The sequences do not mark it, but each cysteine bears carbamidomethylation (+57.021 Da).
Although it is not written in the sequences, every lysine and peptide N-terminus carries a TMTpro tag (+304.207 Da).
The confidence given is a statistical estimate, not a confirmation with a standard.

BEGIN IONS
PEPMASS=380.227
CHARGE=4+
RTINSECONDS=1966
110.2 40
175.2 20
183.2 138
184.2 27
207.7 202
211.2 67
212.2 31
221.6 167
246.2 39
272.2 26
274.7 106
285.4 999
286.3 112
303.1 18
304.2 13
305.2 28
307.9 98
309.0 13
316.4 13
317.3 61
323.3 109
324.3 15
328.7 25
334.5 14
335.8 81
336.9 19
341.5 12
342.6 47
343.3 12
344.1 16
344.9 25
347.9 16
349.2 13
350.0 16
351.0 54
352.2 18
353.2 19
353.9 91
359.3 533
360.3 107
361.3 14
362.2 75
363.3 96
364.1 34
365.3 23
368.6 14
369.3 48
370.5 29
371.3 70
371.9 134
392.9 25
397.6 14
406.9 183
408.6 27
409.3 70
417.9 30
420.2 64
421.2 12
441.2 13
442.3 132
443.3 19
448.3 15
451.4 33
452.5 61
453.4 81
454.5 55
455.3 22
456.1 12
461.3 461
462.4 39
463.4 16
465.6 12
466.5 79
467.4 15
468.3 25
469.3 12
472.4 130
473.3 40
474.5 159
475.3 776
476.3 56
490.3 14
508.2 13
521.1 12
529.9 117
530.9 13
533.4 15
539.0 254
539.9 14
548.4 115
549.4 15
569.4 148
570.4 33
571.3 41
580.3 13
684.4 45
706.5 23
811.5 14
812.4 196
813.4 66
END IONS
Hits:
#1 HELQHPIIAR [confident, 99%]
PTMs: only the fixed ones | Molecular formula: C62[13C]7H113N19[15N]2O17 | Theoretical neutral mass: 1516.8799 Da | Backbone bonds with an ion: 9 of 9 | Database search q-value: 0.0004 | From protein: Contactin-associated protein-like 2 (CNTNAP2, Q9UHC6) | Neutral mass: 1516.879 Da | Stretches of unproven order: none
Peak identities: {"285.4": "y5^2", "475.3": "b5^2", "359.3": "y3", "539.0": "y9^2", "812.4": "b4", "406.9": "b4^2", "221.6": "b1^2", "474.5": "y8^2", "569.4": "y5", "442.3": "b1", "472.4": "y4", "529.9": "y9-18^2", "360.3": "y3 13C", "353.9": "y6^2", "813.4": "b4 13C", "684.4": "b3", "110.2": "immonium H", "473.3": "y4 13C", "246.2": "y2", "570.4": "y5 13C", "417.9": "y7^2", "706.5": "y6", "175.2": "y1", "443.3": "b1 13C"}

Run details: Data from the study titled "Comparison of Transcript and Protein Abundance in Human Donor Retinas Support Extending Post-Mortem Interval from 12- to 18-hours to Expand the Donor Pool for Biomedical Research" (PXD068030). Taxonomy: Homo sapiens. The sample was digested using trypsin. The instrument was Orbitrap Eclipse, and the fragmentation method was CID. The fragment scans are low resolution (about ±0.5 m/z).